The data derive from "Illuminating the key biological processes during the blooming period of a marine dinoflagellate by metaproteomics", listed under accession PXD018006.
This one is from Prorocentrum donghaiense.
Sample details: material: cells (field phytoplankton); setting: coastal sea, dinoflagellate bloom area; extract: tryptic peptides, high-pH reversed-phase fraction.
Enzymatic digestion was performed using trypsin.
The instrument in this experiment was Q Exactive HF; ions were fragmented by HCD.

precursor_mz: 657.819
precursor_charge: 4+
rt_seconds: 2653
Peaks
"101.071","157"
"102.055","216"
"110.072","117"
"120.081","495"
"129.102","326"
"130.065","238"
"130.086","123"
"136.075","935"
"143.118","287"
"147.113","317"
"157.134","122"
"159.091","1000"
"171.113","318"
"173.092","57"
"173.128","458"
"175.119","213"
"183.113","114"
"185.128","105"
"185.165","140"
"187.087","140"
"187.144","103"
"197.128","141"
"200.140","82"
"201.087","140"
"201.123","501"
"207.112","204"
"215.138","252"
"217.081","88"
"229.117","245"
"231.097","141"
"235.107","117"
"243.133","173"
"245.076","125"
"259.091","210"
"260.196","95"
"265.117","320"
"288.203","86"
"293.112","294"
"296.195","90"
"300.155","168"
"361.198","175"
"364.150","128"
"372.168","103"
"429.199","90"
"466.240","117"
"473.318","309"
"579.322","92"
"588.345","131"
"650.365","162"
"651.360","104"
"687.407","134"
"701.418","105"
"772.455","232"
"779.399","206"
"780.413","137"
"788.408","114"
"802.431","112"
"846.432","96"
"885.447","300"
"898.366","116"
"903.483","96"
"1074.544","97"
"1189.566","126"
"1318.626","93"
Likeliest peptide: YEAYGWQVLTVEDGNTDVDGIRK, probability 0.99
Bond coverage: 12 of 22
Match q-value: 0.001
Residues whose order the peaks leave open: Y1-E2, Y4-Q7, V8-V11, G14-N15, G20-R22
Ions assigned: 159.091: immonium W, 136.075: immonium Y, 129.102: y(1)-H2O, 265.117: a(2), 147.113: y(1), 473.318: y(4), 293.112: b(2), 102.055: immonium E, 779.399: y(21)+++, 101.071: immonium Q, 687.407: y(6), 588.345: y(5), 364.150: b(3), 1189.566: y(11), 130.086: y(1)-NH3, 898.366: b(7), 802.431: y(7), 372.168: internal-GWQ, 1074.544: y(10), 903.483: y(8), 1318.626: y(12), 200.140: y(3)-NH3++